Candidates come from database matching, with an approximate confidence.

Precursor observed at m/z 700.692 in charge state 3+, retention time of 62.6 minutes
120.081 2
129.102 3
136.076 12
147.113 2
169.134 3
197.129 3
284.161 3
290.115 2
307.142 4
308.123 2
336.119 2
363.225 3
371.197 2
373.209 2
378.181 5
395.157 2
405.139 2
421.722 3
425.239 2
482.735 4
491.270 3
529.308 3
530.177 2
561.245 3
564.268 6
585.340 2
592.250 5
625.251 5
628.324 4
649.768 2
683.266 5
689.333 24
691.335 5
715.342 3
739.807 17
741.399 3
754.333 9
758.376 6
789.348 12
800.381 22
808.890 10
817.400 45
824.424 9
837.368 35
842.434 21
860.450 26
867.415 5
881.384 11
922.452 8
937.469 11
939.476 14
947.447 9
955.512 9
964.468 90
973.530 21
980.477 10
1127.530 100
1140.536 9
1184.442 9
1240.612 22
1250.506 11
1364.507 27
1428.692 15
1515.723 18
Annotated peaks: y1 +K = 147.113, y3 +PE = 373.209, y4 +R = 529.308, y5 +C[Carbamidomethyl] = 689.333, y6 +Q = 817.400, y7 +F = 964.468, y7++ = 482.735, y8 +Y = 1127.530, y8++ = 564.268, y9 +L = 1240.612, y11 +ST = 1428.692, y12 +S = 1515.723, y12++ = 758.376, y13++ +T = 808.890, y15++ +NL = 922.452, b3 +KQN = 371.197, b5 +LT = 585.340, b8 +SST = 860.450, b9 +L = 973.530, y1-H2O = 129.102, y6-NH3 = 800.381, y7-NH3 = 947.447, b2-H2O++ = 120.081, b5-H2O++ = 284.161, b7-H2O = 741.399, b8-H2O = 842.434, b8-H2O++ = 421.722, b9-H2O = 955.512, Imm-Y = 136.076
ID: KQNLTSSTLYFQC[Carbamidomethyl]RPEK
Confidence: 99%
Chemical formula: C91H146N26O29S | Calculated monoisotopic mass: 2099.0470 Da | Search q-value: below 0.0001 | Protein: SAG-related sequence SRS48K (TGRH88_038640, A0A7J6JZ04) | Order taken from the database: K1-Q2, S7-T8, P15-E16

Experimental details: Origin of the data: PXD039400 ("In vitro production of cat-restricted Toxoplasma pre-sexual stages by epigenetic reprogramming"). Species listed for the study: Homo sapiens and Toxoplasma gondii RH. Digestion enzyme: trypsin. The peptides were measured on Q Exactive HF.